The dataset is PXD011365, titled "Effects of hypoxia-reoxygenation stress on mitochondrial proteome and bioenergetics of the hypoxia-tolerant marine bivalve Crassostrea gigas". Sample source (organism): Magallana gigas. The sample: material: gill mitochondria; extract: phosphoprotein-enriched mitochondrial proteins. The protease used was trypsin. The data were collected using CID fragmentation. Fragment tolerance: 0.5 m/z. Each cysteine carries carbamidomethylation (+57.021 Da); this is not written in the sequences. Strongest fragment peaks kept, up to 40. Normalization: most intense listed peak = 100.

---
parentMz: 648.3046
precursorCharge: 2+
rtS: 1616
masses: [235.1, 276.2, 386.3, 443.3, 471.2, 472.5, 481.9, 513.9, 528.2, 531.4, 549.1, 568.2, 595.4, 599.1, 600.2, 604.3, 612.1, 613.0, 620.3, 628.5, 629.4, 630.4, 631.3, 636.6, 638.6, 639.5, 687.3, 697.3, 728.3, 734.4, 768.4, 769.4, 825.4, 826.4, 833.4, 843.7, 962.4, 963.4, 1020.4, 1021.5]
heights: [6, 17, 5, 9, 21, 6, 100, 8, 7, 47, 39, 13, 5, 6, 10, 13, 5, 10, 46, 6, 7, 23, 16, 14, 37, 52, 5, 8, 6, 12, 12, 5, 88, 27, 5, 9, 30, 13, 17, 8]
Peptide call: AYVHGAEYETR
Conf.: firm, 99%
Formula: C57H82N16O19
Calculated monoisotopic mass: 1294.5942 Da
Protein match: Short-chain collagen C4 (A0A8W8IHG7)
Residues: 78-88
Measured neutral mass: 1294.595 Da
Ions assigned: 235.1 b2, 276.2 y2, 443.3 a4, 471.2 b4, 481.9 y8 2+, 528.2 b5, 531.4 y9 2+, 568.2 y4, 599.1 b6, 613.0 y10 2+, 639.5 prec-H2O 2+, 697.3 y5, 728.3 b7, 768.4 y6, 769.4 y6 isotope, 825.4 y7, 826.4 y7 isotope, 962.4 y8, 963.4 y8 isotope, 1020.4 b9, 1021.5 b9 isotope